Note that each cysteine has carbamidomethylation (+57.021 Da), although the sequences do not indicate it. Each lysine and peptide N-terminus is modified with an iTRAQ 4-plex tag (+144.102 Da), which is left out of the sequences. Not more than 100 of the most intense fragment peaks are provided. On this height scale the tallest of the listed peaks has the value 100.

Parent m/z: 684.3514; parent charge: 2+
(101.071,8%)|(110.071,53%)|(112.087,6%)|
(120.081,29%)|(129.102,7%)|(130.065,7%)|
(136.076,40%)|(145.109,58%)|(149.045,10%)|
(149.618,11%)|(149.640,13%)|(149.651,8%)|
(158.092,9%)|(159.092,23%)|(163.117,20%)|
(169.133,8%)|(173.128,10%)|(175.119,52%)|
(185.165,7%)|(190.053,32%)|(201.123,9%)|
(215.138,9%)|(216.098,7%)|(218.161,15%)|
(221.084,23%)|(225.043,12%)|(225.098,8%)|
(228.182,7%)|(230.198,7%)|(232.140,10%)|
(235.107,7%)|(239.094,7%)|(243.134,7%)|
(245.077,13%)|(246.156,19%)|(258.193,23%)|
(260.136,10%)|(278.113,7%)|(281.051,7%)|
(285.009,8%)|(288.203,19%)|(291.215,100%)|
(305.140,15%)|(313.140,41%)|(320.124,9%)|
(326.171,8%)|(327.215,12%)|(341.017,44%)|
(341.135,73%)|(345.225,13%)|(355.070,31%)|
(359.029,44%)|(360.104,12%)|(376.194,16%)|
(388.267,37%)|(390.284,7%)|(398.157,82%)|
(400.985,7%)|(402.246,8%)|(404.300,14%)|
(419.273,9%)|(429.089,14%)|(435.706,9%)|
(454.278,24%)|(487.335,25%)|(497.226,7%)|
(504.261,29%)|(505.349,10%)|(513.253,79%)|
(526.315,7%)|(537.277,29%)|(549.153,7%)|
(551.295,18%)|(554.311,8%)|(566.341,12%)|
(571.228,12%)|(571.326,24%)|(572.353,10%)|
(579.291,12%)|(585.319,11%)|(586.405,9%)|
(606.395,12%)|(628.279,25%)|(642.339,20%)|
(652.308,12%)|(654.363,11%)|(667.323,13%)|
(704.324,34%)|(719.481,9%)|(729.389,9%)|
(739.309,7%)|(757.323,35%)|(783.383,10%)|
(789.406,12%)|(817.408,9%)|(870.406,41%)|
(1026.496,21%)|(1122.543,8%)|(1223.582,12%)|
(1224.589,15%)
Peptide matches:
1) TEGFFGMYK: 99%
Formula: C59[13C]6H94N12[15N]2O16S
Precursor error: +3.5 ppm
Bond coverage: 6 of 8
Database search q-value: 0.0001
From protein: Solute carrier family 25 member 35 (Slc25a35, Q5SWT3)
Position in protein: 260-268
Species: Mus musculus
Precursor neutral mass: 1366.688 Da
Assignments: 291.215 is y1, 454.278 is y2, 585.319 is y3, 642.339 is y4, 789.406 is y5, 1122.543 is y8, 246.156 is b1, 579.291 is b4, 783.383 is b6, 218.161 is a1, 551.295 is a4, 120.081 is Imm-F, 136.076 is Imm-Y, 145.109 is tag ion

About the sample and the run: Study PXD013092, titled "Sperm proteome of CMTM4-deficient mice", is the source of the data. Material from Mus musculus was analysed. Sample conditions: material: sperm; itraq mix: Cmtm4 knockout and wild type. The digest was prepared with trypsin. The instrument was Q Exactive.